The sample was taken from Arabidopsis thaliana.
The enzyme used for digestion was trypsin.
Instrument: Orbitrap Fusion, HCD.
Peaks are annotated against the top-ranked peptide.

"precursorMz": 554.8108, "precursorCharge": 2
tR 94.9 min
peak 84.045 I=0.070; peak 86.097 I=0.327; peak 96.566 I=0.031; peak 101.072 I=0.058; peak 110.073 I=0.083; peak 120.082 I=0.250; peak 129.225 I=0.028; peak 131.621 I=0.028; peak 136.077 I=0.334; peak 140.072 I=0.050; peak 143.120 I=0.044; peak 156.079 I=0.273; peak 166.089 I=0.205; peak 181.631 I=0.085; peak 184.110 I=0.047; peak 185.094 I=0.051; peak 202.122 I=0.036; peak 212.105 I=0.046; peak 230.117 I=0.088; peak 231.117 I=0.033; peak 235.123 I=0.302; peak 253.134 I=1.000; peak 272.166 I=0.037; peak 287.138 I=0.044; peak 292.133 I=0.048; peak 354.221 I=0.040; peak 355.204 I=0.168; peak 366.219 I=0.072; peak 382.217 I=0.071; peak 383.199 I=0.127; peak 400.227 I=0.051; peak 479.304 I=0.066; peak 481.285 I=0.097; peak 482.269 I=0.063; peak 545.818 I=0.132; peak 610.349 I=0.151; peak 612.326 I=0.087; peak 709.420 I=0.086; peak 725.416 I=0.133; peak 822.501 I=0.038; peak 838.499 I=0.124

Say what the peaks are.
84.045 -> Imm-Q-17; 86.097 -> Imm-L/I; 101.072 -> a1; 110.073 -> Imm-H; 156.079 -> y1; 202.122 -> a2; 212.105 -> b2-18; 230.117 -> b2; 231.117 -> internal-VM; 235.123 -> y2-18; 253.134 -> y2; 272.166 -> internal-TGL; 287.138 -> b3; 366.219 -> y3; 382.217 -> b4-18; 383.199 -> b4-17; 400.227 -> b4; 479.304 -> y4; 481.285 -> b5-18; 482.269 -> b5-17; 545.818 -> precursor-18^2+; 610.349 -> y5; 612.326 -> b6-18; 709.420 -> y6; 725.416 -> b7-18; 822.501 -> y7; 838.499 -> b8-18

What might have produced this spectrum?
- QTGLVMLLPH	0.99

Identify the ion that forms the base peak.
Assignment for m/z 253.134: y2, i.e. the last 2 residues (PH), charge 1+.